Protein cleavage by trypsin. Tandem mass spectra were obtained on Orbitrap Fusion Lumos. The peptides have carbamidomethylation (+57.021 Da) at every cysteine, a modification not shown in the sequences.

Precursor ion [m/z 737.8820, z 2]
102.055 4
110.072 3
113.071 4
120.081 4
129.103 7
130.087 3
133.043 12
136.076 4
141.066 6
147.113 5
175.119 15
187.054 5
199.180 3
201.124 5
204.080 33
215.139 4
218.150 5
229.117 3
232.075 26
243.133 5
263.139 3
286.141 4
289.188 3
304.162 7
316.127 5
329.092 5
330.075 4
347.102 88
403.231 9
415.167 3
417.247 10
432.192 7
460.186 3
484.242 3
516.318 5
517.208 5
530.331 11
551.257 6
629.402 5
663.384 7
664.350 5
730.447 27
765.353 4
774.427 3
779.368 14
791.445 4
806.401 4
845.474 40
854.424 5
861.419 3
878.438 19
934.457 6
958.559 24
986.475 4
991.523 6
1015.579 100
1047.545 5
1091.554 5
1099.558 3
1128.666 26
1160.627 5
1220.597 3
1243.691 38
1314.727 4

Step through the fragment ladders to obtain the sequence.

Precursor (2+) at m/z 737.8820: neutral mass 1473.749 Da.

Starting from water plus a proton (19.018), the y series reads from the C-terminus:
y1 175.119: +156.101 = R
y2 304.162: +129.043 = E
y3 417.247: +113.085 = L/I
y4 530.331: +113.084 = L/I
y5 629.402: +99.071 = V
y6 730.447: +101.045 = T
y7 845.474: +115.027 = D
y8 958.559: +113.085 = L/I
y9 1015.579: +57.020 = G
y10 1128.666: +113.087 = L/I
y11 1243.691: +115.025 = D
y12 1314.727: +71.036 = A
How far from the last y ion to MH+? 160.03 = C(+57.02)

With a proton (1.007) as the starting point, the b ladder from the N-terminus reads:
b2 232.075: +231.068 = a gap that may be A + C(+57.02) (this step gives no order)
b3 347.102: +115.027 = D
b4 460.186: +113.084 = L/I
b5 517.208: +57.022 = G

Sequence matched: CADLGLDTVIIER (theoretical mass 1473.750 Da). The ladders do not distinguish L from I.

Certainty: 99%
Interpreted peaks: E immonium (102.055), a1 (133.043), y1 (175.119), internal TV (201.124), a2 (204.080), internal IE-CO (215.139), internal DL (229.117), b2 (232.075), internal IE (243.133), internal DLG (286.141), y2 (304.162), b3-H2O (329.092), b3 (347.102), y3 (417.247), a4 (432.192), b4 (460.186), b5 (517.208), y4 (530.331), y5 (629.402), y6 (730.447), y7 (845.474), y8 (958.559), y9 (1015.579), y10 (1128.666), y11 (1243.691), y12 (1314.727)
Likely interfering peptide: WELLQQVDTSTR [z=2] - y7 (806.401), y8 (934.457), y9 (1047.545), y10 (1160.627)